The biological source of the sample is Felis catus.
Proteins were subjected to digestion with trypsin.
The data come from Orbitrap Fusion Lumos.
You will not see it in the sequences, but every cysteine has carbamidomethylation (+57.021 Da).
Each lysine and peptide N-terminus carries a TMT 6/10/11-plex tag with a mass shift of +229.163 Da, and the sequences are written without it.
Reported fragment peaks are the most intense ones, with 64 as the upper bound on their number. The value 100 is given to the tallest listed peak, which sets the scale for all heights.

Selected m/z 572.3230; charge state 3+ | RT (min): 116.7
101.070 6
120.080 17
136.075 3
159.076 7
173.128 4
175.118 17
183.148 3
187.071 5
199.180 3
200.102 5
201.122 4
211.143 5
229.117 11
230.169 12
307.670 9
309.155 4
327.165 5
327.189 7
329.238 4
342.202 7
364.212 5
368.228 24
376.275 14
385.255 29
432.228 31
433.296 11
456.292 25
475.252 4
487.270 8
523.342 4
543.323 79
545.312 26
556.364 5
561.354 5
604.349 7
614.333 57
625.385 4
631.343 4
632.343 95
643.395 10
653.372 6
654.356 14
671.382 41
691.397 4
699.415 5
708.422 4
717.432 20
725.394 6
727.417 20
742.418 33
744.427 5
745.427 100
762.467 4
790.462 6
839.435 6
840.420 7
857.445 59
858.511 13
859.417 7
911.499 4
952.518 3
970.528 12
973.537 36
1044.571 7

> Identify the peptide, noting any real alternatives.
1) SDISLLDAQSAPLR [0.99]

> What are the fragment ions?
101.070 Q immonium, 159.076 int(SA), 173.128 int(IS-CO), 175.118 y1, 183.148 int(PL-CO), 187.071 int(DA), 200.102 int(AQ), 201.122 int(IS), 211.143 int(PL), 229.117 int(DI), 230.169 cleaved tag, 327.189 y6-H2O^2, 342.202 int(LLD), 368.228 y3-NH3, 385.255 y3, 432.228 b2, 456.292 y4, 543.323 y5, 545.312 b3, 604.349 a4, 614.333 b4-H2O, 632.343 b4, 653.372 y6-H2O, 654.356 y6-NH3, 671.382 y6, 717.432 a5, 725.394 y7-NH3, 727.417 b5-H2O, 742.418 y7, 745.427 b5, 839.435 y8-H2O, 840.420 y8-NH3, 857.445 y8, 858.511 b6, 952.518 y9-H2O, 970.528 y9, 973.537 b7, 1044.571 b8

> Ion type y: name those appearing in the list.
y1, y3, y4, y5, y6, y7, y8 and y9.

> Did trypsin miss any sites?
Zero missed sites.